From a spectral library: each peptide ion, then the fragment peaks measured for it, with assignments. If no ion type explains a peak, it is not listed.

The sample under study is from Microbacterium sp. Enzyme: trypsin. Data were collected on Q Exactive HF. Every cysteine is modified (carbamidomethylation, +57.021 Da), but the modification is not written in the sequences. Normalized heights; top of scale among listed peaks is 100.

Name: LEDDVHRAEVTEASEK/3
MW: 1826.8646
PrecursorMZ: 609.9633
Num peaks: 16
129.103 32 y1-H2O
130.087 21 y1-NH3
147.113 37 y1
159.076 4 int AS
215.140 100 a2
243.135 34 b2
258.145 13 y2-H2O
276.156 13 y2
363.190 13 y3
434.225 20 y4
473.187 4 b4
664.321 5 y6
763.387 5 y7
793.379 5 y14^2+
857.898 5 y15^2+
963.471 4 y9
Conf.: high